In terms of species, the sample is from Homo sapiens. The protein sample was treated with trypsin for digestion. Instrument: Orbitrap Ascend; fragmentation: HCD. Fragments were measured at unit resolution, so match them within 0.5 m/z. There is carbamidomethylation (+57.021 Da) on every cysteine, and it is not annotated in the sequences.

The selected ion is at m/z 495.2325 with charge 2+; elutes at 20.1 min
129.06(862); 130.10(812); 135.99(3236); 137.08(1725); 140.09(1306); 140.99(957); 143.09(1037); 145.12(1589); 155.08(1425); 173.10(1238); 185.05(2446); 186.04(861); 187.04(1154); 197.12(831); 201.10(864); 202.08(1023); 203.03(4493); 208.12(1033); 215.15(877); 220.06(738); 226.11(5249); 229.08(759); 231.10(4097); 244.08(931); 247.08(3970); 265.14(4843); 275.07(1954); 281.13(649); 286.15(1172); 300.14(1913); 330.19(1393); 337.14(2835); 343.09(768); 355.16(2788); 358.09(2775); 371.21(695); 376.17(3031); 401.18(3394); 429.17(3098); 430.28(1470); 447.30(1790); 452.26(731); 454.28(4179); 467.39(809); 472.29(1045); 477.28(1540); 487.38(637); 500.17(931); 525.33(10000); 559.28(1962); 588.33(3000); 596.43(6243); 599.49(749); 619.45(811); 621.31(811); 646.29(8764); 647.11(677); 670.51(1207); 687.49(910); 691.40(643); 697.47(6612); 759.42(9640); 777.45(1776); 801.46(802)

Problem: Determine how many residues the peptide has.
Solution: Its length is 8 residues.

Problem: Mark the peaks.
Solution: y6 759.42, y5 646.29, a2 203.03, b2 231.10, y1 185.05, y4 559.28, y6-H2O²⁺ 371.21, y5 iso1 647.11, y2-H2O 281.13, b6 691.40

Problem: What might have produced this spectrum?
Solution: TEISEMNR[+10.0083]
Estimated probability: 99%